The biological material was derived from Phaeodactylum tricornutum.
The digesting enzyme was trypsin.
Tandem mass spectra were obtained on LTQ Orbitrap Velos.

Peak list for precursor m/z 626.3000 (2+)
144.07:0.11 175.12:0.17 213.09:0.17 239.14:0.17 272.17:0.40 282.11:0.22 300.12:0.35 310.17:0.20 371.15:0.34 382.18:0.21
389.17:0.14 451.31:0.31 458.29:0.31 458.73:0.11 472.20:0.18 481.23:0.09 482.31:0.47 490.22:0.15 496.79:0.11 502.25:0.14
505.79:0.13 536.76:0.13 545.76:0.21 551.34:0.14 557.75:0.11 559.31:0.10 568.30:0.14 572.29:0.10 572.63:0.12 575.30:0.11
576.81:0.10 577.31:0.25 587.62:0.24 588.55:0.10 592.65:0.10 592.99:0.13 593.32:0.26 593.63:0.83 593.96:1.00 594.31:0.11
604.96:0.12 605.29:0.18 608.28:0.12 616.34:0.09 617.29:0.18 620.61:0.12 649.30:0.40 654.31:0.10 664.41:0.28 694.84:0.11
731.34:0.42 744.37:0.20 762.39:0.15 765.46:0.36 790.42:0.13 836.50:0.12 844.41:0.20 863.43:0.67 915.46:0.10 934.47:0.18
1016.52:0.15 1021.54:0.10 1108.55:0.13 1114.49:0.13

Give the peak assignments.
y1 +R (175.12) | y2 +P (272.17) | y4 +PL (482.31) | y5 +S[Phospho] (649.30) | y6 +L (762.39) | y7 +T (863.43) | y8 +A (934.47) | b1 +[Acetyl]-T (144.07) | b4 +SSA (389.17) | b5 +T (490.22) | y6-H3PO4 (664.41) | y7-H3PO4 (765.46) | y8-H3PO4 (836.50) | y8-H2O++ (458.73) | y9-H2O++ (502.25) | y10-H2O++ (545.76) | b2-H2O (213.09) | b3-H2O (300.12) | b4-H2O (371.15) | b5-H2O (472.20) | parent-H3PO4++ (577.31) | parent-H2O++ (617.29)

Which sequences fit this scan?
[Acetyl]-TSSATLS[Phospho]PLPR
Confidence: 99%

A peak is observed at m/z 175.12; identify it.
The ion y1 gives the peak at m/z 175.12; it corresponds to the last residue (R), charge 1+.